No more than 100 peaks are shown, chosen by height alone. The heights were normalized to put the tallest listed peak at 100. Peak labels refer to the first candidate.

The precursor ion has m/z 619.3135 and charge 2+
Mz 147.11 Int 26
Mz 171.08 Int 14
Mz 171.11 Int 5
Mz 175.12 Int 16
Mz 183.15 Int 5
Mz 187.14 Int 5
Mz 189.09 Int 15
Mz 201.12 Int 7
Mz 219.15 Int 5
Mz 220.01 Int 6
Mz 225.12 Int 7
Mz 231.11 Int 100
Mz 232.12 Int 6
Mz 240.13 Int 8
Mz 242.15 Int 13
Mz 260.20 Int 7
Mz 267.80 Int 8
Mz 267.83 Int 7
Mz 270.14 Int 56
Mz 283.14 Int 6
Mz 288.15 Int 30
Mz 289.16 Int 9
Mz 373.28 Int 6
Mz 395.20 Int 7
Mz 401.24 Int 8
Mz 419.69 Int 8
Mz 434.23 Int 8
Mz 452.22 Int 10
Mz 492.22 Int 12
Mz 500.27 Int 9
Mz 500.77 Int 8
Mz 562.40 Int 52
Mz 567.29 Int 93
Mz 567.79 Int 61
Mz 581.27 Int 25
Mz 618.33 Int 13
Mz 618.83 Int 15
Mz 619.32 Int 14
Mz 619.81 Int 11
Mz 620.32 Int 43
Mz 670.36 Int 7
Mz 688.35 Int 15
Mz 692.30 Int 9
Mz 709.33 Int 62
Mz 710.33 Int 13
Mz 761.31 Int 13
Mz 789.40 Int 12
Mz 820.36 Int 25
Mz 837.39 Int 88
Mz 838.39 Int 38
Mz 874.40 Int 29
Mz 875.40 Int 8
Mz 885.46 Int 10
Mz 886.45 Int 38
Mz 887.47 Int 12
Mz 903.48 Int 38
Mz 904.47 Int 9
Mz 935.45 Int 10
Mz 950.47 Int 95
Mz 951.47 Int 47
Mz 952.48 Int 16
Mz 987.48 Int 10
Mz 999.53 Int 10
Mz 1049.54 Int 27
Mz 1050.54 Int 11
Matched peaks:
171.08,b_2-H2O
175.12,y_1
189.09,b_2
201.12,int. TV
242.15,int. LQ
270.14,b_3-H2O
288.15,b_3
401.24,b_4
452.22,y_3
581.27,y_4
692.30,y_5-NH3
709.33,y_5
710.33,y_5 13C
820.36,y_6-NH3
837.39,y_6
838.39,y_6 13C
950.47,y_7
951.47,y_7 13C
952.48,y_7 13C2
1049.54,y_8
1050.54,y_8 13C
Best match: STVLQQQ(deam)YNR
P(correct): 90%
Other candidates: STVLQQQYN(deam)R, probability 10%
Same sequence; the site is what is uncertain.
Modifications: deamidation on Q7 | Theoretical neutral mass: 1236.6099 Da

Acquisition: The sample material stems from Homo sapiens. Sample details: strain: NB4; material: cells; medium: RPMI-1640; method: label-free nanoLC-MS/MS, Q Exactive, Top10 HCD. Proteins were digested with trypsin. The experiment used HCD for fragmentation.